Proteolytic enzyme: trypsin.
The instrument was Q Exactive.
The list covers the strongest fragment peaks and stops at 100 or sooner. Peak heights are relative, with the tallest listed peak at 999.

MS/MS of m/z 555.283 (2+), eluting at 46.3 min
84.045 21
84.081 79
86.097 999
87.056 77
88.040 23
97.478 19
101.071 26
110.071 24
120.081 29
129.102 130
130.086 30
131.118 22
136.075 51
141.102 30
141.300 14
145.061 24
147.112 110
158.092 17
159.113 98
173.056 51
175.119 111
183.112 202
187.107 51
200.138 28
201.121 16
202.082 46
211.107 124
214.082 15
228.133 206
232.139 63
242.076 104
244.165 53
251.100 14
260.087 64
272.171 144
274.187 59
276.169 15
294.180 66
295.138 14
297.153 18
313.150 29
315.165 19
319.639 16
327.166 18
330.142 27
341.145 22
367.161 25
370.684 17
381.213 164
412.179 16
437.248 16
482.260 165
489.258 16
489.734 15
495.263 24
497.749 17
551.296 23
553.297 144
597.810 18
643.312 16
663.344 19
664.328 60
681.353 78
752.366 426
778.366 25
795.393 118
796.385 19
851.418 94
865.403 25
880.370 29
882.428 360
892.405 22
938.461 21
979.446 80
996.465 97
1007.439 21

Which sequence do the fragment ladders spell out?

Taking the precursor at m/z 555.283 with its charge of 2+, we get a neutral mass of 1108.551 Da.

With water plus a proton (19.018) as the starting point, the y ladder from the C-terminus reads:
y1 147.112: +128.094 = K
y2 294.180: +147.068 = F
y3 381.213: +87.033 = S
y4 482.260: +101.047 = T
y5 553.297: +71.037 = A
y6 681.353: +128.056 = Q
y7 795.393: +114.040 = N
y8 882.428: +87.035 = S
y9 996.465: +114.037 = N
The last y ion falls 113.09 short of MH+, which corresponds to L/I

Series: b; read from: N-terminus; start: a proton (1.007):
b2 228.133: +227.126 = maybe A + R, or L/I + N, or Q + V; order not shown
b3 315.165: +87.032 = S

The spectrum is assigned to LNSNQATSFK, calculated mass 1108.551 Da. The mass differences alone cannot distinguish L from I.

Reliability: 99%
Ion assignments: immonium L/I at 86.097, y8 at 882.428, b2 at 228.133, y4 at 482.260, y3 at 381.213, y5 at 553.297, y1-H2O at 129.102, b2-NH3 at 211.107, y7 at 795.393, y1 at 147.112, y9 at 996.465, y9-NH3 at 979.446, immonium K-NH3 at 84.081, y6 at 681.353, immonium N at 87.056, y2 at 294.180, y6-NH3 at 664.328, internal NS at 202.082, y1-NH3 at 130.086, immonium F at 120.081, a2 at 200.138, internal SNQ at 330.142, immonium Q at 101.071, y7-NH3 at 778.366, y8-NH3 at 865.403, immonium Q-NH3 at 84.045, b3 at 315.165, y6-H2O at 663.344, b3-H2O at 297.153, b4-NH3 at 412.179, y9-H2O^2 at 489.734, y2-H2O at 276.169